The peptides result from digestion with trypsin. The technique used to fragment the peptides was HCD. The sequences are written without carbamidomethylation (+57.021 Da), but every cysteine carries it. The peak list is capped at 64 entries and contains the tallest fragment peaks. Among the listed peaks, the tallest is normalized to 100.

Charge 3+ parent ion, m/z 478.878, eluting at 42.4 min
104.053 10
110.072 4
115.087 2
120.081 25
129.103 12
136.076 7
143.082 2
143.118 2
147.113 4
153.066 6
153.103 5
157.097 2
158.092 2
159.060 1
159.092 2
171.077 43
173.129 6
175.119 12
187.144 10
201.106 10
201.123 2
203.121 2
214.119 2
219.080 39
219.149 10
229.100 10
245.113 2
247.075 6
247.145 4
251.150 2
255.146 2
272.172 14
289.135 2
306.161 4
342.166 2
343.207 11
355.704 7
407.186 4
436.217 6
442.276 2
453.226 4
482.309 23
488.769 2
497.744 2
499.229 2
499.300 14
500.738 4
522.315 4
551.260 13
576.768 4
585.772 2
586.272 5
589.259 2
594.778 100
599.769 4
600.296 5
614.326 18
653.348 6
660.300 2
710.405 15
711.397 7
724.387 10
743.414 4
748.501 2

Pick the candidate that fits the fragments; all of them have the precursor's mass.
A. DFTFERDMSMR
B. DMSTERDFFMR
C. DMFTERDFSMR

Option B. For the b and y ions, the match counts are 3 for A, 10 for B and 5 for C.

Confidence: firm, 99%
Fragment matches: 104.053 is imm. M, 120.081 is imm. F, 158.092 is y1-NH3, 175.119 is y1, 219.080 is a2, 247.075 is b2, 289.135 is y2-NH3, 306.161 is y2, 436.217 is y6++, 453.226 is y3, 500.738 is y7++, 551.260 is y8++, 585.772 is y9-H2O++, 594.778 is y9++, 600.296 is y4, 660.300 is y10++